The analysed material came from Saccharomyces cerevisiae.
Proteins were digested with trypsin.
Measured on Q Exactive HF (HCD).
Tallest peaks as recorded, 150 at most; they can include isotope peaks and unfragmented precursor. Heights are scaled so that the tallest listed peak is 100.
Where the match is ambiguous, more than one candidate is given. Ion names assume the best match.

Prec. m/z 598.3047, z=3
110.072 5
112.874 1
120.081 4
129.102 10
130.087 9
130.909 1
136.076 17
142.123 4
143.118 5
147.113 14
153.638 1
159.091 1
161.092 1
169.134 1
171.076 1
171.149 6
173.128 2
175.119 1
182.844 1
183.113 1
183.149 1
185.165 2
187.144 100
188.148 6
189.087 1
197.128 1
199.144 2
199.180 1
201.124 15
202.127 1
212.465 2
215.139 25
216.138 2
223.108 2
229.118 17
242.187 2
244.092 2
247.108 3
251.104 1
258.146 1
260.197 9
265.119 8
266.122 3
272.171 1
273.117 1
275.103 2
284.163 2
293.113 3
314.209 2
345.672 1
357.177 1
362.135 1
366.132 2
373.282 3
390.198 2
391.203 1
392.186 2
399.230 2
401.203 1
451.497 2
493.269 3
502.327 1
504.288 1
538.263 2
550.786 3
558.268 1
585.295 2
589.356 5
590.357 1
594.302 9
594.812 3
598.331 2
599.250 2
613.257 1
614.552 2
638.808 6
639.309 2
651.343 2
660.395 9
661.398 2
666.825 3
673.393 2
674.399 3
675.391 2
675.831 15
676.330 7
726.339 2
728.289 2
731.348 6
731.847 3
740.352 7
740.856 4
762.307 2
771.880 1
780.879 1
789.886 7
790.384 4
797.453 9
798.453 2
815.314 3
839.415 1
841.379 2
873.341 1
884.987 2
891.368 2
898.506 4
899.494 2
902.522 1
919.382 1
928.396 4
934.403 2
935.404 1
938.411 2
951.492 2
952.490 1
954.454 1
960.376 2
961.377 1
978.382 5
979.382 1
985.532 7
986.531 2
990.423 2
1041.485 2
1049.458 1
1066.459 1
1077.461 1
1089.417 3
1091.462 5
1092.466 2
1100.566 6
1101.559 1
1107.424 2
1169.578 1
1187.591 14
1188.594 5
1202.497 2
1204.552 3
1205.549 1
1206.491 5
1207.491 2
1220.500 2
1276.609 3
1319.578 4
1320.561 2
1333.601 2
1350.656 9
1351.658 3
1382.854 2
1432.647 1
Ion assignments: 110.072 -> imm(H), 129.102 -> y1-H2O, 130.087 -> y1-NH3, 136.076 -> imm(Y), 147.113 -> y1, 161.092 -> ST-CO internal, 171.076 -> ST-H2O internal, 187.144 -> y3++, 189.087 -> ST internal, 197.128 -> b2-H2O, 201.124 -> VE-CO internal, 202.127 -> VE-CO internal isotope, 215.139 -> b2, 223.108 -> YS-CO internal, 229.118 -> VE internal, 242.187 -> y2-H2O, 251.104 -> YS internal, 260.197 -> y2, 265.119 -> EY-CO internal, 266.122 -> EY-CO internal isotope, 275.103 -> EY-H2O internal, 293.113 -> EY internal, 314.209 -> b3, 366.132 -> YSD internal, 373.282 -> y3, 399.230 -> y7++, 401.203 -> ASEI internal, 493.269 -> y9++, 502.327 -> y4, 550.786 -> y10++, 585.295 -> y11-H2O++, 589.356 -> y5, 590.357 -> y5 isotope, 594.302 -> y11++, 660.395 -> y6, 661.398 -> y6 isotope, 666.825 -> y12-H2O++, 675.831 -> y12++, 676.330 -> y12++ isotope, 731.348 -> y13-H2O++, 731.847 -> y13-H2O++ isotope, 740.352 -> y13++, 740.856 -> y13++ isotope, 780.879 -> y14-H2O++, 789.886 -> y14++, 790.384 -> y14++ isotope, 797.453 -> y7, 798.453 -> y7 isotope, 898.506 -> y8, 985.532 -> y9, 986.531 -> y9 isotope, 1100.566 -> y10, 1169.578 -> y11-H2O, 1187.591 -> y11, 1188.594 -> y11 isotope, 1204.552 -> b11, 1205.549 -> b11 isotope, 1350.656 -> y12, 1351.658 -> y12 isotope
Peptide: TIVEYSDSTHASEILK [99%]
Calculated mass: 1791.8891 Da
Matched intensity: 69%
Bond coverage: 14 of 15
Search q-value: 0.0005
Source protein: Histone demethylase JHD2 (JHD2, P47156)
Protein positions: 101-116
Organism: Saccharomyces cerevisiae
Neutral mass: 1791.892 Da
Termini: one end was not made by the enzyme
Stretches of unproven order: T1-I2